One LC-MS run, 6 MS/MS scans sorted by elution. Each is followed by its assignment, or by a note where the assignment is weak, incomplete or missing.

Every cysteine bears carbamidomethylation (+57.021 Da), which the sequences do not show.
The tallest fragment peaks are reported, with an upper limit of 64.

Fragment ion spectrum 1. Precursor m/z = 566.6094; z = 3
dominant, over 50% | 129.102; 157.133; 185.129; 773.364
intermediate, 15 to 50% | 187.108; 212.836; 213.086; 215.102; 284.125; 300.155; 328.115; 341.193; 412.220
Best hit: LADVDPDAKPGYDHGK (highly likely)
Precursor mass error: +0.4 ppm; Residues the ladder does not order: L1-A2, V4-K9, P10-D13, H14-K16
Assigned peaks:
129.102  y1-H2O
157.133  a2
185.129  b2
187.108  y2-NH3
213.086  int. DP
215.102  int. DV
284.125  int. PDA
300.155  b3
328.115  int. DPD
341.193  y3
412.220  int. PDAK
773.364  y7

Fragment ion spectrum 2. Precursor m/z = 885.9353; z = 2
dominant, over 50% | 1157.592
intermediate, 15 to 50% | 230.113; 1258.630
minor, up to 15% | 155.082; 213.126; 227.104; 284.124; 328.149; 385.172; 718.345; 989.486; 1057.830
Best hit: TQGPETPAGTLSGGNQQK (highly likely)
Precursor mass error: +0.9 ppm; Residues the ladder does not order: T1-Q2, G3-E5, P7-A8, G9-L11, S12-K18
Assigned peaks:
155.082  int. GP
227.104  int. PE
230.113  b2
284.124  int. GPE
328.149  int. PET
385.172  int. GPET
718.345  y7
989.486  y10
1157.592  y12
1258.630  y13

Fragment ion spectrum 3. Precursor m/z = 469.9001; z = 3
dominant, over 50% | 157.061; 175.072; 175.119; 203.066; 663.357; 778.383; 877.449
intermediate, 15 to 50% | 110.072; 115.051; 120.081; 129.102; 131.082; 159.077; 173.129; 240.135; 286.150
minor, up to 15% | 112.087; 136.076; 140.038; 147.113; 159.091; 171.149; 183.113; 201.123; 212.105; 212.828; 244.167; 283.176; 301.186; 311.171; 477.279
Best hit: SDAGTVVDWSSKR (almost certain)
Precursor mass error: -0.4 ppm; Residues the ladder does not order: S1-D2, A3-V6, S10-K12
Assigned peaks:
112.087  Imm-R-NH3
131.082  int. GT-CO
159.077  int. GT
159.091  Imm-W
173.129  int. TV-CO
175.072  a2
175.119  y1
183.113  int. TV-H2O
201.123  int. TV
203.066  b2
477.279  y4
663.357  y5
778.383  y6
877.449  y7

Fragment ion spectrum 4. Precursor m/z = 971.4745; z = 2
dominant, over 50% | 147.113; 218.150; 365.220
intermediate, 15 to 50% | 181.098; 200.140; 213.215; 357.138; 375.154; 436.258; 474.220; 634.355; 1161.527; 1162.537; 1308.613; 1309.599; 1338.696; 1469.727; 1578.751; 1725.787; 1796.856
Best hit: STGEVMGIDRDFPTAFAK (about even) or STGEVMGLDRDFPTAFAK (about even)
Leucine and isoleucine cannot be told apart here.
Assigned peaks (best match):
147.113  y1
200.140  y2-H2O
218.150  y2
357.138  b4-H2O
365.220  y3
375.154  b4
436.258  y4
474.220  b5
634.355  y6
1161.527  b11
1162.537  b11 isotope
1308.613  b12

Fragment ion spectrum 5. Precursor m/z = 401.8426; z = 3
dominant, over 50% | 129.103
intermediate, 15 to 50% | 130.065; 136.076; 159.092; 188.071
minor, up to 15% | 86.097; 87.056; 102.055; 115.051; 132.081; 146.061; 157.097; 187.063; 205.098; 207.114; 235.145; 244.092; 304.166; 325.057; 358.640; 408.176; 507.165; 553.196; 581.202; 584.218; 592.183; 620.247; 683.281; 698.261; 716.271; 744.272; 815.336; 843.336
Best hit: TDGDLDPEGER (about even)
Assigned peaks:
86.097  Imm-L/I
102.055  Imm-E
304.166  y2
815.336  a8
843.336  b8

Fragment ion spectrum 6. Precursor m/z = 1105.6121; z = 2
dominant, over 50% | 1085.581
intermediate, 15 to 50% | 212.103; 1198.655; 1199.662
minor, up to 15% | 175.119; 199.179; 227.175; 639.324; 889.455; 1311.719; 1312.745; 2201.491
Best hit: LLFPNWQLLPVGGCDLVIR (highly likely)
Precursor mass error: +0.7 ppm; Residues the ladder does not order: F3-Q7, P10-V11, G12-I18
Assigned peaks:
175.119  y1
199.179  a2
212.103  int. PN
227.175  b2
639.324  int. PNWQL
889.455  y8
1085.581  y10
1198.655  y11
1199.662  y11 isotope
1311.719  y12

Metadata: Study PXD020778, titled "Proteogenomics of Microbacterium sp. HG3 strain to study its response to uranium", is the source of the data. Source species: Microbacterium sp. The study examines the proteome of Microbacterium sp. HG3 exposed to 10 µM uranyl nitrate compared with unexposed control cultures. Samples were taken 30 min, 4 h and 24 h after exposure, and spectra were searched against a protein database derived from the strain's complete genome. Recorded for this sample: strain: HG3. The protease here was trypsin. MS instrument: Q Exactive HF.